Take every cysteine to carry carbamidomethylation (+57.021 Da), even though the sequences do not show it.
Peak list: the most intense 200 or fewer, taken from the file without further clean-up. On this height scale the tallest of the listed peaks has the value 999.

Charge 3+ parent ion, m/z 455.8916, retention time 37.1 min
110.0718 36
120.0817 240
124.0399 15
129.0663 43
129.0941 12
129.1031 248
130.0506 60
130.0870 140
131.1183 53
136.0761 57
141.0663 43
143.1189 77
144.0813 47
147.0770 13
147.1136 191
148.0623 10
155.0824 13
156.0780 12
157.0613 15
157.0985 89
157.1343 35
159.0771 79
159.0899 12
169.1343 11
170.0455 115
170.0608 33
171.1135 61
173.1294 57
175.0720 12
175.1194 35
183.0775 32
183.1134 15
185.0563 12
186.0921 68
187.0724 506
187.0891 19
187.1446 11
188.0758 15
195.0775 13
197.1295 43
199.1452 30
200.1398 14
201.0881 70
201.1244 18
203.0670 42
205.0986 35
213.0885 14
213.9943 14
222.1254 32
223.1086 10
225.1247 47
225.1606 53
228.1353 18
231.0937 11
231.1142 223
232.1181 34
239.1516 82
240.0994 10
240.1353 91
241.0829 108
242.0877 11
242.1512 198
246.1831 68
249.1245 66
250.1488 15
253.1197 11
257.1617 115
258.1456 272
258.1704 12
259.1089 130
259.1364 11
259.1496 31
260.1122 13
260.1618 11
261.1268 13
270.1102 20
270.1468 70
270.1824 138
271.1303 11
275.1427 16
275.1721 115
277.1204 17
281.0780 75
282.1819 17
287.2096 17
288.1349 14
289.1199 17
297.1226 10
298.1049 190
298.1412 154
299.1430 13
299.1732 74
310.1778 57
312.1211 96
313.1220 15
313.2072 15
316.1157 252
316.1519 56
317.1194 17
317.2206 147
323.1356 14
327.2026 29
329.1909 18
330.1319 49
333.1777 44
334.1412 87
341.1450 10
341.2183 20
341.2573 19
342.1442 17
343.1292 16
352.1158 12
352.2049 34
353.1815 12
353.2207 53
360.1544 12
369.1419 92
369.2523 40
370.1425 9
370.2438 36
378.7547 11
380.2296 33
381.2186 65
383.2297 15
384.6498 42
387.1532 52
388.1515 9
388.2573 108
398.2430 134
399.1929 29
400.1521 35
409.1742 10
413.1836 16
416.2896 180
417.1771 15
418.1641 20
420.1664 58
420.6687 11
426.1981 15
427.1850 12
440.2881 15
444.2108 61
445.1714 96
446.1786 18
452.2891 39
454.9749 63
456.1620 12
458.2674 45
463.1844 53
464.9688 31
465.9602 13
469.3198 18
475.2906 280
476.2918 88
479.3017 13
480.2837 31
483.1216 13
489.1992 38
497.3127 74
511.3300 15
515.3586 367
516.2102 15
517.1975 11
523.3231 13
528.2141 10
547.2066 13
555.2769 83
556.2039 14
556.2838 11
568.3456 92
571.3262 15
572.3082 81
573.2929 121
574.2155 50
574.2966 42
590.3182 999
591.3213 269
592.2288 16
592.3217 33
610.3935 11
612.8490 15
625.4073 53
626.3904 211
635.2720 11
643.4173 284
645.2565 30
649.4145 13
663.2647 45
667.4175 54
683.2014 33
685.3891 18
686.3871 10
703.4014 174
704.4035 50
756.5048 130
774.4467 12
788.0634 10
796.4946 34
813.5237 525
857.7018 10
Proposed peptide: EFGEEALN[Deamidated]SLQK 99%
Mods: deamidation on N8
Error: +5.1 ppm
Share of listed intensity explained: 42%
Cleavages seen: 10 of 11
Organism: Homo sapiens
Assignments:
120.0817 imm(F)
129.1031 y1-H2O
130.0870 y1-NH3
147.1136 y1
249.1245 a2
257.1617 y2-H2O
258.1456 y2-NH3
259.1089 b2-H2O
260.1122 b2-H2O iso1
275.1721 y2
277.1204 b2
298.1049 internal GEE-H2O
298.1412 internal LN[Deamidated]S-H2O
299.1430 internal LN[Deamidated]S-H2O iso1
312.1211 internal EEA-H2O
313.1220 internal EEA-H2O iso1
316.1157 internal GEE
316.1519 internal LN[Deamidated]S
317.1194 internal GEE iso1
330.1319 internal EEA
334.1412 b3
352.2049 y6++
370.2438 y3-H2O
387.1532 internal GEEA
388.2573 y3
444.2108 internal N[Deamidated]SLQ
445.1714 b4-H2O
446.1786 b4-H2O iso1
458.2674 y4-NH3
463.1844 b4
475.2906 y4
476.2918 y4 iso1
572.3082 y5-H2O
573.2929 y5-NH3
574.2155 b5-H2O
574.2966 y5-NH3 iso1
590.3182 y5
591.3213 y5 iso1
592.2288 b5
592.3217 y5 iso2
635.2720 a6
645.2565 b6-H2O
663.2647 b6
685.3891 y6-H2O
686.3871 y6-H2O iso1
703.4014 y6
704.4035 y6 iso1
774.4467 y7

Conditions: Biological source: Homo sapiens. The peptides come from proteins digested with trypsin. Peptide fragmentation: HCD.